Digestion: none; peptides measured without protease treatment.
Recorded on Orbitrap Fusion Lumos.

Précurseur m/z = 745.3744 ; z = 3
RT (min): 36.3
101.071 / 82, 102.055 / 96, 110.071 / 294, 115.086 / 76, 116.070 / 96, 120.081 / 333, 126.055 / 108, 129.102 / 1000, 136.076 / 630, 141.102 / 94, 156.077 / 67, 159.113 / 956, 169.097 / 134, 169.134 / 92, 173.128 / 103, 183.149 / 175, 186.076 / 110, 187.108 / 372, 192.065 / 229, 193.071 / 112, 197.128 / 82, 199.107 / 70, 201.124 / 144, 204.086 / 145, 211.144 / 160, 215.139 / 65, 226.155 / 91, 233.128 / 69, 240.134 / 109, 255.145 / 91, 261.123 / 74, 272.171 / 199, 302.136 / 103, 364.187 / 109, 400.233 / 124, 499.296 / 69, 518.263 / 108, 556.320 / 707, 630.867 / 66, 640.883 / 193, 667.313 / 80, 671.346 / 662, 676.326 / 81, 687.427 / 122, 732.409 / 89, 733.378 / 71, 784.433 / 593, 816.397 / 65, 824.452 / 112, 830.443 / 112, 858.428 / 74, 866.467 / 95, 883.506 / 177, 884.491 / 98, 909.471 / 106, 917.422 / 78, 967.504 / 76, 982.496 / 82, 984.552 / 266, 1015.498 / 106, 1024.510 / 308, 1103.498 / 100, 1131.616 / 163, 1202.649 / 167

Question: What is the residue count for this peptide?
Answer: It has 21 residues.

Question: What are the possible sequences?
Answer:
1. SVDDSATNNKAFTVLDGVQPR (confident, 99%)

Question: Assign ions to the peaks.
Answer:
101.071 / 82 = imm(Q), 102.055 / 96 = ?, 110.071 / 294 = ?, 115.086 / 76 = ?, 116.070 / 96 = ?, 120.081 / 333 = imm(F), 126.055 / 108 = ?, 129.102 / 1000 = ?, 136.076 / 630 = ?, 141.102 / 94 = ?, 156.077 / 67 = ?, 159.113 / 956 = a2, 169.097 / 134 = b2-H2O, 169.134 / 92 = ?, 173.128 / 103 = int. TV-CO, 183.149 / 175 = ?, 186.076 / 110 = ?, 187.108 / 372 = b2, 192.065 / 229 = ?, 193.071 / 112 = ?, 197.128 / 82 = ?, 199.107 / 70 = ?, 201.124 / 144 = int. TV, 204.086 / 145 = ?, 211.144 / 160 = ?, 215.139 / 65 = ?, 226.155 / 91 = ?, 233.128 / 69 = ?, 240.134 / 109 = ?, 255.145 / 91 = y2-NH3, 261.123 / 74 = ?, 272.171 / 199 = y2, 302.136 / 103 = b3, 364.187 / 109 = ?, 400.233 / 124 = y3, 499.296 / 69 = y4, 518.263 / 108 = ?, 556.320 / 707 = y5, 630.867 / 66 = ?, 640.883 / 193 = ?, 667.313 / 80 = b13-H2O++, 671.346 / 662 = y6, 676.326 / 81 = ?, 687.427 / 122 = ?, 732.409 / 89 = ?, 733.378 / 71 = ?, 784.433 / 593 = y7, 816.397 / 65 = ?, 824.452 / 112 = ?, 830.443 / 112 = y15++, 858.428 / 74 = ?, 866.467 / 95 = y8-NH3, 883.506 / 177 = y8, 884.491 / 98 = ?, 909.471 / 106 = y17++, 917.422 / 78 = ?, 967.504 / 76 = y9-NH3, 982.496 / 82 = ?, 984.552 / 266 = y9, 1015.498 / 106 = y19-H2O++, 1024.510 / 308 = y19++, 1103.498 / 100 = b11, 1131.616 / 163 = y10, 1202.649 / 167 = y11

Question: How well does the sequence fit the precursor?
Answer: The expected m/z is 745.3731, making the error +1.7 ppm.